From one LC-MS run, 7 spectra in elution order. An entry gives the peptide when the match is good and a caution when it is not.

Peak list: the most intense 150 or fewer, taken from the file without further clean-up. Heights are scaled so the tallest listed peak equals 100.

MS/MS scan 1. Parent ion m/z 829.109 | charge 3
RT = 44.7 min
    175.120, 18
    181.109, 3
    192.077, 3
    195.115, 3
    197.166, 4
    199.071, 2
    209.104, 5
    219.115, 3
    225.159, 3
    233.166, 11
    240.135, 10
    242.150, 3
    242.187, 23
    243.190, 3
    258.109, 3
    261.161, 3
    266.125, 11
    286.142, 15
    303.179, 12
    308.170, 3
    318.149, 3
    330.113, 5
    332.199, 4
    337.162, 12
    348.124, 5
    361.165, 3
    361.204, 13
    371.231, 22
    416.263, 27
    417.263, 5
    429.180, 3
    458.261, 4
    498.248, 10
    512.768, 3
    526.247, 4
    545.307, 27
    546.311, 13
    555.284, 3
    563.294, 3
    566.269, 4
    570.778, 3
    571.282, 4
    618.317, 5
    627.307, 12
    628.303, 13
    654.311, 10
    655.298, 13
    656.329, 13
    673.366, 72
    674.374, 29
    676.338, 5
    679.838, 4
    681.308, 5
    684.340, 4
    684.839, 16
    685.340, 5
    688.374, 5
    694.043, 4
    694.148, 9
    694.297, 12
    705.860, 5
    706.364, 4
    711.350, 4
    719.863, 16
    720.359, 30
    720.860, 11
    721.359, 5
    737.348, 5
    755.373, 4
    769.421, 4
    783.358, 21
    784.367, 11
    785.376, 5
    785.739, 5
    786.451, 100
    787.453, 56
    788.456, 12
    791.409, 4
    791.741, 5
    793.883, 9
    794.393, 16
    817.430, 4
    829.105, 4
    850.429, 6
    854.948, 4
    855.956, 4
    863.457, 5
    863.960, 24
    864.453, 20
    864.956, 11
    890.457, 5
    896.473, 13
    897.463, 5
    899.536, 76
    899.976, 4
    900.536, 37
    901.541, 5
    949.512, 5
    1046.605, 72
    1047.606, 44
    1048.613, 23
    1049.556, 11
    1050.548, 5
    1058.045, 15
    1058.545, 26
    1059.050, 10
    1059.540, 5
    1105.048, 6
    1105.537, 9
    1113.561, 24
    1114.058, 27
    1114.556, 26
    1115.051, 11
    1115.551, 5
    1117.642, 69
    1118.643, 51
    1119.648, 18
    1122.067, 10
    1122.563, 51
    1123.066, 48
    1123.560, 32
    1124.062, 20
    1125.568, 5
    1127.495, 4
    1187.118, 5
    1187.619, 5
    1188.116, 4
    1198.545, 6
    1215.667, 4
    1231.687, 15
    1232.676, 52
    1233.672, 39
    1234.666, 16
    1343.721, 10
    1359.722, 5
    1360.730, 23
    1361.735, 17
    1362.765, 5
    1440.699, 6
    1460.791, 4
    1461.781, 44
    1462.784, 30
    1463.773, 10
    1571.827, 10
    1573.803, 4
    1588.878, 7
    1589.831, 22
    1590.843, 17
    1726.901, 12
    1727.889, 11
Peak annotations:
y(1)	175.120
int. AH-CO	181.109
int. AH	209.104
int. AF	219.115
b(2)-NH3	225.159
int. FL-CO	233.166
int. LQ	242.150
b(2)	242.187
b(2) iso1	243.190
int. QE	258.109
int. FL	261.161
int. HQ	266.125
y(2)	303.179
int. SMV	318.149
int. ESM-H2O	330.113
int. AFL	332.199
int. AHQ	337.162
int. ESM	348.124
b(3)	371.231
y(3)	416.263
y(3) iso1	417.263
b(4)	458.261
b(9)²⁺	512.768
y(4)	545.307
y(4) iso1	546.311
b(10)²⁺	563.294
b(11)-H2O²⁺	618.317
y(5)	673.366
y(5) iso1	674.374
b(12)²⁺	684.839
b(12)²⁺ iso1	685.340
b(6)	688.374
b(13)-H2O²⁺	711.350
b(13)²⁺	720.359
b(13)²⁺ iso1	720.860
b(13)²⁺ iso2	721.359
y(6)-NH3	769.421
y(6)	786.451
y(6) iso1	787.453
y(6) iso2	788.456
y(20)³⁺	791.409
y(20)³⁺ iso1	791.741
b(14)²⁺	793.883
precursor³⁺	829.105
b(15)²⁺	850.429
y(14)-H2O²⁺	854.948
y(14)²⁺	863.960
y(15)-H2O²⁺	890.457
b(8)	896.473
y(7)	899.536
y(7) iso1	900.536
y(7) iso2	901.541
y(8)	1046.605
y(8) iso1	1047.606
y(8) iso2	1048.613
y(18)²⁺	1058.045
y(18)²⁺ iso1	1058.545
y(18)²⁺ iso2	1059.050
y(19)-H2O²⁺	1113.561
y(19)-H2O²⁺ iso1	1114.058
y(19)-H2O²⁺ iso2	1114.556
y(19)-H2O²⁺ iso3	1115.051
y(9)	1117.642
y(9) iso1	1118.643
y(9) iso2	1119.648
y(19)²⁺	1122.563
y(19)²⁺ iso1	1123.066
y(19)²⁺ iso2	1123.560
y(19)²⁺ iso3	1124.062
b(10)	1125.568
y(10)	1232.676
y(10) iso1	1233.672
y(10) iso2	1234.666
y(11)-NH3	1343.721
y(11)	1360.730
y(11) iso1	1361.735
y(12)	1461.781
y(12) iso1	1462.784
y(13)-H2O	1571.827
y(13)	1589.831
y(13) iso1	1590.843
y(14)	1726.901
Top candidate: IKESMVAHQTQN[Deamidated]AFLLQEIQR, probability 75%; IKESMVAHQTQ[Deamidated]NAFLLQEIQR, probability 20%

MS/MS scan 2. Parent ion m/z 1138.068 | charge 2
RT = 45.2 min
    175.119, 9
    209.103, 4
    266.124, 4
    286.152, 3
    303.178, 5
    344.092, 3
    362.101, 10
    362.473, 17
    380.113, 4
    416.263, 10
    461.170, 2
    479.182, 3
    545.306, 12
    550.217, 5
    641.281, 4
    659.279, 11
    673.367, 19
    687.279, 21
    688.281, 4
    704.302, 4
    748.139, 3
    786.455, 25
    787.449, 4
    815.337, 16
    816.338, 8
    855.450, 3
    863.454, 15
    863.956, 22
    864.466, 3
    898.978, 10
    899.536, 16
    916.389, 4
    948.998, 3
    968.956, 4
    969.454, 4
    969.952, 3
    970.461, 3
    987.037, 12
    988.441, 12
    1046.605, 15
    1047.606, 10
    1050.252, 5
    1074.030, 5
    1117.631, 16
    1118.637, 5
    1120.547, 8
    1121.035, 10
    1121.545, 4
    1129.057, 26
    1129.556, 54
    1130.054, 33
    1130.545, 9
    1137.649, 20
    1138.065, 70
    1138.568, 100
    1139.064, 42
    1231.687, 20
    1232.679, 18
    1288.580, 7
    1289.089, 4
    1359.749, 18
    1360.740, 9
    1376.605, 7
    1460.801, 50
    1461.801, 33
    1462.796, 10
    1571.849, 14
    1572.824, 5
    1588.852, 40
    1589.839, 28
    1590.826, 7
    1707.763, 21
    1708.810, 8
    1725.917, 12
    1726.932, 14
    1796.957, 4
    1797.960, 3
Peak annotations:
y(1)	175.119
int. AH	209.103
int. HQ	266.124
y(2)-NH3	286.152
y(2)	303.178
b(3)-H2O	362.101
b(3)	380.113
y(3)	416.263
b(4)-H2O	461.170
b(4)	479.182
y(4)	545.306
b(5)	550.217
y(5)	673.367
b(6)	687.279
b(6) iso1	688.281
y(6)	786.455
b(7)	815.337
b(7) iso1	816.338
y(14)²⁺	863.454
y(14)²⁺ iso1	863.956
y(15)²⁺	898.978
y(7)	899.536
b(8)	916.389
y(8)	1046.605
y(8) iso1	1047.606
y(9)	1117.631
y(9) iso1	1118.637
precursor-H2O²⁺	1129.057
precursor-NH3²⁺	1129.556
precursor-NH3²⁺ iso1	1130.054
precursor²⁺	1138.065
precursor²⁺ iso1	1138.568
precursor²⁺ iso2	1139.064
y(10)	1231.687
y(11)	1359.749
b(12)	1376.605
y(12)	1460.801
y(12) iso1	1461.801
y(12) iso2	1462.796
y(13)-NH3	1571.849
y(13)	1588.852
y(14)	1725.917
y(14) iso1	1726.932
y(15)	1796.957
y(15) iso1	1797.960
Top candidate: ESM[Dioxidation]VAHQTQNAFLLQEIQR, probability 85%
Explained intensity: 76%

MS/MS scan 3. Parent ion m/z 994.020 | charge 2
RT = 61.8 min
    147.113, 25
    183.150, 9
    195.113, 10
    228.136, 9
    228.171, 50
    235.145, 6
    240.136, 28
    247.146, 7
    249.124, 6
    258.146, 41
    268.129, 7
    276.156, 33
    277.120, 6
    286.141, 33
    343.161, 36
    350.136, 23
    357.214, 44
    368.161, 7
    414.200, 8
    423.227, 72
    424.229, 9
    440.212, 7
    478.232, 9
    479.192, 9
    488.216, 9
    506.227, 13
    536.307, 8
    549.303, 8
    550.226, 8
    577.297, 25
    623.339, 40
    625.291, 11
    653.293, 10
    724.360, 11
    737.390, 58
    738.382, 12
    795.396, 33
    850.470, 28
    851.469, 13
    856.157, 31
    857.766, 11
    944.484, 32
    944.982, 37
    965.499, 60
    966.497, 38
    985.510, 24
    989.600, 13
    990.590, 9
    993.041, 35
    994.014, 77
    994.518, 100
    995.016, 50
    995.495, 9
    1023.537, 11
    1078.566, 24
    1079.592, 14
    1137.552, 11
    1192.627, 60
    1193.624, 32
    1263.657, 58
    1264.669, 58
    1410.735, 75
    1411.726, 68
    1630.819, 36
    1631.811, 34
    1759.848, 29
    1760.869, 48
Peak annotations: none
Top candidate: unknown

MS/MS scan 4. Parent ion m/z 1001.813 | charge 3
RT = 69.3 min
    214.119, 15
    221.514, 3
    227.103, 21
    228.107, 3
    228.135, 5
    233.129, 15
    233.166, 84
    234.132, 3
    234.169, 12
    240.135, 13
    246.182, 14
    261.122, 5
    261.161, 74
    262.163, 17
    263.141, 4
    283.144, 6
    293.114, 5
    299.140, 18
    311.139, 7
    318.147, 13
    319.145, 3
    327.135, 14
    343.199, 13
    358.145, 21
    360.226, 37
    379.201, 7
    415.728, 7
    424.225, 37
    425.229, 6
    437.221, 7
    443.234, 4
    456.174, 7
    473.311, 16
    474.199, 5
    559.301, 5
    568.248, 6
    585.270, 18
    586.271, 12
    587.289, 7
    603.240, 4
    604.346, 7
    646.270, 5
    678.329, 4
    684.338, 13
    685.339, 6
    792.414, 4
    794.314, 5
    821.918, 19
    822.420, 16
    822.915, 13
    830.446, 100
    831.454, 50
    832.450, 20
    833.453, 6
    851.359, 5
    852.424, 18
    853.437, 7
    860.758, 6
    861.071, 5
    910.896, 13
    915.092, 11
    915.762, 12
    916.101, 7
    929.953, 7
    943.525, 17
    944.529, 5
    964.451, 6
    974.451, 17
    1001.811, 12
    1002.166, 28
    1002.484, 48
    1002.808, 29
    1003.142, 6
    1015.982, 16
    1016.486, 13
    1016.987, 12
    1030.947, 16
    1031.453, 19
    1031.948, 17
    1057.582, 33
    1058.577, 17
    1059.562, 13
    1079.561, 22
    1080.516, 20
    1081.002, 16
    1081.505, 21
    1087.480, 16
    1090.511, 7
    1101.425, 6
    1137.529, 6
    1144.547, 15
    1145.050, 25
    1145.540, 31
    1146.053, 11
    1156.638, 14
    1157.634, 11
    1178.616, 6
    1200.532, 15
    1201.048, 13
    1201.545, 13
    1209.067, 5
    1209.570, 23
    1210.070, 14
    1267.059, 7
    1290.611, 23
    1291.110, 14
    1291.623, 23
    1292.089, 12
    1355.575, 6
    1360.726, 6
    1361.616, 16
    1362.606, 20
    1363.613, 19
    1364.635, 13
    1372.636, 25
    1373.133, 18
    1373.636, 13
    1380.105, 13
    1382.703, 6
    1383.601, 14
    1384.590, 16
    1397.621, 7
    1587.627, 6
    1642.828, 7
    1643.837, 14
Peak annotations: none
Top candidate: no peptide assigned

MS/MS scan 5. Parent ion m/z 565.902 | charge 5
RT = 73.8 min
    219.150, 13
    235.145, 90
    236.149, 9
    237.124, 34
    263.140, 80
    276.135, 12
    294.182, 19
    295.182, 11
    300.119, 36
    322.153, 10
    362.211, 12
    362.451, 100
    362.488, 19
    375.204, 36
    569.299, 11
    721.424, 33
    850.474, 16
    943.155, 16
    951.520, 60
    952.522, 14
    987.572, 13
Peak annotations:
a(2)	235.145
a(2) iso1	236.149
b(2)	263.140
int. FQ	276.135
y(2)	294.182
int. PSD	300.119
b(3)	362.211
int. VFQ	375.204
y(9)²⁺	569.299
y(6)	721.424
y(7)	850.474
y(8)	951.520
y(8) iso1	952.522
Top candidate: VYVFQVFKPSDLTYWTEGLKEFK via the M+1 peak, probability 90%
Explained intensity: 67%

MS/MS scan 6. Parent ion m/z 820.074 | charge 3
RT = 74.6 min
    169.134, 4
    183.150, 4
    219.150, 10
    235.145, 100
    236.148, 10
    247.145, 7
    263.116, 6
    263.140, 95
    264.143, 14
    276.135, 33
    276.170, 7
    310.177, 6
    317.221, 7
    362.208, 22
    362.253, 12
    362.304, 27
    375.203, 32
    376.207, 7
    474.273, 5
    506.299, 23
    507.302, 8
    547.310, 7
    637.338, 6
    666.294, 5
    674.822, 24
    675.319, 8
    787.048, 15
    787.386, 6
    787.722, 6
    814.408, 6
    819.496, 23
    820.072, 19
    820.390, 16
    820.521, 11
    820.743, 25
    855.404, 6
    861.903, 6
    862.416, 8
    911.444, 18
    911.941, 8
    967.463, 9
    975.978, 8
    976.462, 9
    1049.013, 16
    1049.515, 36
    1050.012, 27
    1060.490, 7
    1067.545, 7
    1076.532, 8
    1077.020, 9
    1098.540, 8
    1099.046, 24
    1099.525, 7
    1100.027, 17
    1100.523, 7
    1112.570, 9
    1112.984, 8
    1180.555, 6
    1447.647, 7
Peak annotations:
int. VF-CO	219.150
a(2)	235.145
a(2) iso1	236.148
int. VF	247.145
b(2)	263.140
b(2) iso1	264.143
int. FQ	276.135
int. FK	276.170
y(3)	317.221
b(3)	362.208
int. VFQ	375.203
int. VFQ iso1	376.207
int. VFQV	474.273
y(5)	547.310
b(5)	637.338
b(11)²⁺	674.822
b(11)²⁺ iso1	675.319
y(19)³⁺	787.048
y(19)³⁺ iso1	787.386
y(19)³⁺ iso2	787.722
precursor-NH3³⁺	814.408
precursor³⁺	820.072
y(14)²⁺	861.903
y(15)²⁺	911.444
y(15)²⁺ iso1	911.941
y(17)²⁺	1049.013
y(17)²⁺ iso1	1049.515
y(17)²⁺ iso2	1050.012
y(18)²⁺	1098.540
b(18)²⁺	1100.027
b(18)²⁺ iso1	1100.523
y(12)	1447.647
Top candidate: VYVFQVFKPSDLTYWTEGLK and a calcium ion in place of two protons (+37.947 Da), position not fixed by the fragments, probability 40%

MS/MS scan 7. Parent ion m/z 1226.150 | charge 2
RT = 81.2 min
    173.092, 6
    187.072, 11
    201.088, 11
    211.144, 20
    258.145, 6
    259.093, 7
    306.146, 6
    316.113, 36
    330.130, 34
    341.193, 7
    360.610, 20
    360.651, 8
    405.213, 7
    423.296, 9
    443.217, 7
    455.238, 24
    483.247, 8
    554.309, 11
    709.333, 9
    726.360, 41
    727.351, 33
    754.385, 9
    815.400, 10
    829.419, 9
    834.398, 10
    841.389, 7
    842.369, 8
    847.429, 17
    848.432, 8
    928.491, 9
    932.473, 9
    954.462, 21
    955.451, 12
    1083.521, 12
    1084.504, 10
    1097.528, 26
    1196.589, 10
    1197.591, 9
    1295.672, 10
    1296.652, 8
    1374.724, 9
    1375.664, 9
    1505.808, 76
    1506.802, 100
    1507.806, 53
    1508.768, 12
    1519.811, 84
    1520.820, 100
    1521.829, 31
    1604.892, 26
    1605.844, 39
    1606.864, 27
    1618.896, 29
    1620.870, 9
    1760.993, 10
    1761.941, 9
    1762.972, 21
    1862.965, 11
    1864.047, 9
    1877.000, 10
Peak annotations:
b(2)	187.072
int. TGV	258.145
int. FTG	306.146
b(3)	330.130
y(3)	341.193
int. FTGV	405.213
b(4)	443.217
y(4)	455.238
y(5)	554.309
y(7)-NH3	709.333
y(7)	726.360
b(8)-H2O	829.419
y(8)	841.389
b(8)	847.429
b(8) iso1	848.432
b(9)-H2O	928.491
y(9)	954.462
y(10)	1083.521
y(12)	1295.672
y(14)	1505.808
y(14) iso1	1506.802
y(14) iso2	1507.806
y(15)	1604.892
y(17)	1760.993
Top candidate: GEE[Methyl]LFTGVVPILVELDGDVNGHK, probability 45%; GE[Methyl]ELFTGVVPILVELDGDVNGHK, probability 45%

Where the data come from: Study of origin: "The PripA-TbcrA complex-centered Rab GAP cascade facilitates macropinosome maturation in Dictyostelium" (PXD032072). Material from Dictyostelium discoideum was analysed. enzyme=trypsin. Run on Q Exactive, fragmented with HCD.